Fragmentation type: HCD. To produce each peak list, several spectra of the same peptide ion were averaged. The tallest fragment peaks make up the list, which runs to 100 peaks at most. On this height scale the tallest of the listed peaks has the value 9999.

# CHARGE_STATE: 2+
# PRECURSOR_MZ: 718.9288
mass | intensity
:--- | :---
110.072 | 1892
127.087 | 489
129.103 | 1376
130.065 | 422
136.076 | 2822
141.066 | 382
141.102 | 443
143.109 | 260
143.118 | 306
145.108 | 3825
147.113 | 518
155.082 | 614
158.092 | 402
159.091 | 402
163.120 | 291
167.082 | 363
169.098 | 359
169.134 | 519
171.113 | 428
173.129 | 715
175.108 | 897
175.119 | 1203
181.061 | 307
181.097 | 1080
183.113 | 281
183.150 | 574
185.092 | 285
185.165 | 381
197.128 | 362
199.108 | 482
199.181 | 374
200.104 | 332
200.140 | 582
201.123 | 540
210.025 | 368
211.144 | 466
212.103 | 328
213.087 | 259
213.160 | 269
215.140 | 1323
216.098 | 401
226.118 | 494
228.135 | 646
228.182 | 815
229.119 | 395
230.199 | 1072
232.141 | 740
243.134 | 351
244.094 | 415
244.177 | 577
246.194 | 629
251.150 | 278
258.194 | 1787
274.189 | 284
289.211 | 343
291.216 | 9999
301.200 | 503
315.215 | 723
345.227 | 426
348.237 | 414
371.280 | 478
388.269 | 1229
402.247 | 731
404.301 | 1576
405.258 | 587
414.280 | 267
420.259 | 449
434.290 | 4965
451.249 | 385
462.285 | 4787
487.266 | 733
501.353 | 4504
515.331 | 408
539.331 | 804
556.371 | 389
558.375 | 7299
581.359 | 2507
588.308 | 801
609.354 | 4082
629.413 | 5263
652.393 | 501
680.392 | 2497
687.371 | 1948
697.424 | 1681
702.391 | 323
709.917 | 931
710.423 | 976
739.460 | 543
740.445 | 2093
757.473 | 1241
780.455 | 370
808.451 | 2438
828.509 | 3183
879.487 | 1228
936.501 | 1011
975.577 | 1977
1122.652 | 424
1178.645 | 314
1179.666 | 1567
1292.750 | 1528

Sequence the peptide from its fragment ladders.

The neutral mass is 1435.843 Da for the 2+ precursor at m/z 718.9288.

y ladder (C-terminus first), start = water + proton (19.018):
y1 291.216: +272.198 = K(+144.10)
y2 404.301: +113.085 = L/I
y3 501.353: +97.052 = P
y4 558.375: +57.022 = G
y5 629.413: +71.038 = A
y6 757.473: +128.060 = Q
y7 828.509: +71.036 = A
y8 975.577: +147.068 = F
y9 1122.652: +147.075 = F
y10 1179.666: +57.014 = G
From the end of the y ladder to the whole peptide (MH+): 257.18 = L/I with the terminal +144.10

The b ladder begins at 1.007 (a proton) and is read from the N-terminus:
b1 258.194: +257.187 = L/I with the terminal +144.10
b2 315.215: +57.021 = G
b3 462.285: +147.070 = F
b4 609.354: +147.069 = F
b5 680.392: +71.038 = A
b6 808.451: +128.059 = Q
b7 879.487: +71.036 = A
b8 936.501: +57.014 = G
The whole peptide (MH+ - H2O) lies 482.34 above the last b ion, matching an unresolved gap

The matched peptide reads (itraq4)-LGFFAQAGPLK(itraq4) and has a calculated mass of 1435.843 Da. These steps cannot tell L from I.

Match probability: 0.99
Fragment annotation: int(GP-28) (127.087), whole tag (145.108), int(GP) (155.082), int(PL-28) (183.150), int(AQ) (200.104), int(PL) (211.144), int(AGP) (226.118), a1 (230.199), b1 (258.194), y1-17 (274.189), y1 (291.216), b2 (315.215), y2 (404.301), a3 (434.290), b3 (462.285), y3 (501.353), y4 (558.375), a4 (581.359), b4 (609.354), y5 (629.413), a5 (652.393), b5 (680.392), p-17(2+) (710.423), y6-17 (740.445), y6 (757.473), a6 (780.455), b6 (808.451), y7 (828.509), b7 (879.487), b8 (936.501), y8 (975.577), y9 (1122.652), y10 (1179.666)